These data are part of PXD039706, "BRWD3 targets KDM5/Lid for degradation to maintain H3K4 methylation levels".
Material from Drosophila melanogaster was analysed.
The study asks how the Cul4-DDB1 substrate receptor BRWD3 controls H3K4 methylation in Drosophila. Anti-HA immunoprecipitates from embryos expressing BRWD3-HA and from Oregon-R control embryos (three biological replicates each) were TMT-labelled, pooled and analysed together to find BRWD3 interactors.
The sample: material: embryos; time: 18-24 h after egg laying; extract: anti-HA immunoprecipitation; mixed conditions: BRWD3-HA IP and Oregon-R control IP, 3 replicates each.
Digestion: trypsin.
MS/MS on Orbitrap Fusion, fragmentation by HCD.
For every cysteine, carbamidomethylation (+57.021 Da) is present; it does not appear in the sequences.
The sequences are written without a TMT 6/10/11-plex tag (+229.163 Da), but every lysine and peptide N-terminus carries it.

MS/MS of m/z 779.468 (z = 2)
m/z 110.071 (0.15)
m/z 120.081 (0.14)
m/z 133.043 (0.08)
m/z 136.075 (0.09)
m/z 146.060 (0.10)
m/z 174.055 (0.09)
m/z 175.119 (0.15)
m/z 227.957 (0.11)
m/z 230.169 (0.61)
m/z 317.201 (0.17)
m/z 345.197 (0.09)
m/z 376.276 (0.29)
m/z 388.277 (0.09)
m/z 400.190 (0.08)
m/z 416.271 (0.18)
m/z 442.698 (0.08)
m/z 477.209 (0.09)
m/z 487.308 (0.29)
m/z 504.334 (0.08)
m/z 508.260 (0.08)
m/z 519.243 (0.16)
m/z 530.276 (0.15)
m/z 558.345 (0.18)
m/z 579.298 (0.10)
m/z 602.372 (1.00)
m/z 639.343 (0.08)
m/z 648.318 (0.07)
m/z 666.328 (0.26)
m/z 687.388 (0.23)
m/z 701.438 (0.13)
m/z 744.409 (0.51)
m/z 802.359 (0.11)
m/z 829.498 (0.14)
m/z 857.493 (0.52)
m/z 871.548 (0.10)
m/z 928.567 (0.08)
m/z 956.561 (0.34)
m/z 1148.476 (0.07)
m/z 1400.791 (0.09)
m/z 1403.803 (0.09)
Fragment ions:
230.169,tag ion
317.201,b1
376.276,y1
388.277,a2
416.271,b2
487.308,b3
558.345,b4
602.372,y3
687.388,b5
701.438,y4
744.409,b6
829.498,a7
857.493,b7
871.548,y6
928.567,a8
956.561,b8
Sequence: SVAAEGLVPEK (prob. 0.99)
Chemical formula: C64[13C]8H122N14[15N]2O21
Monoisotopic mass: 1556.9180 Da
Share of listed intensity explained: 65%
Cleavages seen: 9 of 10
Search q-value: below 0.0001
Neutral mass: 1556.921 Da
Order not fixed by the main ion series: P9-E10